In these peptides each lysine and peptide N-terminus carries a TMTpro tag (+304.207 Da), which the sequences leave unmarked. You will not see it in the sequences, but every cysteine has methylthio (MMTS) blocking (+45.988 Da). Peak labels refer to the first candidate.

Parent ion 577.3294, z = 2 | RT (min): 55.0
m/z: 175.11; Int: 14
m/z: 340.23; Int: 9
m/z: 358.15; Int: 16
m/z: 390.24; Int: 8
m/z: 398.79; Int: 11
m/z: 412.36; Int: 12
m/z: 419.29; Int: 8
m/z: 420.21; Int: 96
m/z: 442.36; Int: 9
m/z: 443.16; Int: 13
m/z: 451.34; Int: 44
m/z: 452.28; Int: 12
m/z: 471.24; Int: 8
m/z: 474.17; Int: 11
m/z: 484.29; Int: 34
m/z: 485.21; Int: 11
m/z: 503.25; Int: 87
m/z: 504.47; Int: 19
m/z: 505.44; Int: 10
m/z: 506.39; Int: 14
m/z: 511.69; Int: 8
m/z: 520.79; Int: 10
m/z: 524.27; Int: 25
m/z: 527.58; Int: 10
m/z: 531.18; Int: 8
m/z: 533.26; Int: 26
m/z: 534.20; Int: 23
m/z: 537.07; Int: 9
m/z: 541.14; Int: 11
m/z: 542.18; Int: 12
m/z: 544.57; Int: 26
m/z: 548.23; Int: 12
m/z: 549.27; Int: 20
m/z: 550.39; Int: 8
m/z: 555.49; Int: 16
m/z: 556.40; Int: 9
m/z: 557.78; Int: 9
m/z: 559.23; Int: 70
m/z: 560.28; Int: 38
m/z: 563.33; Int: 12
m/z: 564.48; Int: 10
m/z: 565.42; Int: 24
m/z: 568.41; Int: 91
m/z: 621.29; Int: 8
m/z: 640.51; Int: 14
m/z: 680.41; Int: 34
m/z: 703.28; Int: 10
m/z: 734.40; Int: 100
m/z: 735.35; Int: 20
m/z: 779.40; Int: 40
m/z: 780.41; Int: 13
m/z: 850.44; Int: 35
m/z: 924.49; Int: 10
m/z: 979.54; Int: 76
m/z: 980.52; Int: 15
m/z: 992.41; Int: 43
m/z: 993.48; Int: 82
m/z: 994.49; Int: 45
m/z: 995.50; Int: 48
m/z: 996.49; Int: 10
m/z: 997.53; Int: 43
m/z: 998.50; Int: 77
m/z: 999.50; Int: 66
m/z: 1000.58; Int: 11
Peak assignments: 175.11: y1, 474.17: y4, 621.29: y5, 734.40: y6, 420.21: b1, 533.26: b2, 680.41: b3, 779.40: b4, 850.44: b5, 979.54: b6, 358.15: y3-NH3, 568.41: precursor-H2O++, 735.35: y6 M+1, 780.41: b4 M+1, 980.52: b6 M+1
Match: DLFVAER, 0.99
Modified residues: only the fixed ones; Calculated mass: 1152.6464 Da; Precursor error: -1.8 ppm; Bond coverage: 6 of 6; Source protein: Rho guanine nucleotide exchange factor 12 (ARHGEF12, Q9NZN5); Measured neutral mass: 1152.644 Da

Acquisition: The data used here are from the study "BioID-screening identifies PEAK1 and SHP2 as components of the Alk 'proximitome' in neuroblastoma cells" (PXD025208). The sample was taken from Homo sapiens. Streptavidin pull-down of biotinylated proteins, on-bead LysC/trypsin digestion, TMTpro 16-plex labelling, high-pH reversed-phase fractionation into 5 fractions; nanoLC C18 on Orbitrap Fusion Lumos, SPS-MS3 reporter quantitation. Sample details: strain: neuroblastoma cell line expressing inducible ALK-BirA*; material: cells; extract: streptavidin pull-down of biotinylated proteins. The enzyme used for digestion was trypsin. MS2 spectra: CID, acquired on Orbitrap Fusion Lumos. MS2 resolution: low (0.5 m/z tolerance).